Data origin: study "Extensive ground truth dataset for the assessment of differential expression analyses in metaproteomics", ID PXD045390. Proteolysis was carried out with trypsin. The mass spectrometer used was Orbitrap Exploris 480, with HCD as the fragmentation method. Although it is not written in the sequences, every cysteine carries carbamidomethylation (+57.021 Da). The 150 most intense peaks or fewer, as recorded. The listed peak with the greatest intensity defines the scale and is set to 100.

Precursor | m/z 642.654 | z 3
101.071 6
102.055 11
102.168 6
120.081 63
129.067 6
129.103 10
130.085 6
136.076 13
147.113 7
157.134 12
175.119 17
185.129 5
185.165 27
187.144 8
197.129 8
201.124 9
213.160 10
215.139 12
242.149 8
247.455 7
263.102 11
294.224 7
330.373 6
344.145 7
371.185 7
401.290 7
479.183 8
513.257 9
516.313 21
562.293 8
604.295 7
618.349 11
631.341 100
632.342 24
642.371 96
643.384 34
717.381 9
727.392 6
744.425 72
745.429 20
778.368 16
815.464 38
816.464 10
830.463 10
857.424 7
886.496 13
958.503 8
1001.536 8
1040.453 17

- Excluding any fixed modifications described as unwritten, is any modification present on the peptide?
  Negative.

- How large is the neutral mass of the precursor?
  1924.940 Da, i.e. (m/z − 1.00728) × 3.

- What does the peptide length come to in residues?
  Residues: 17.

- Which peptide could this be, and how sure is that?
    LTFAETDFDAAIDDLIR: 99%

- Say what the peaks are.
  102.055: immonium E, 120.081: immonium F, 157.134: int. AI-CO, 175.119: y1, 185.129: int. AI, 187.144: a2, 197.129: b2-H2O, 215.139: b2, 263.102: int. DF, 344.145: int. IDD, 401.290: y3, 516.313: y4, 562.293: b5, 631.341: y5, 632.342: y5 iso1, 727.392: y6-NH3, 744.425: y6, 745.429: y6 iso1, 778.368: b7, 815.464: y7, 816.464: y7 iso1, 886.496: y8, 1001.536: y9, 1040.453: b9

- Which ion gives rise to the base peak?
  It is y5 at m/z 631.341: the last 5 residues (DDLIR), charge 1+.

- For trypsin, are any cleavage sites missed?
  None.

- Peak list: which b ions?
  b2, b5, b7 and b9.

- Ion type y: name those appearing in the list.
  y1, y3, y4, y5, y6, y7, y8 and y9.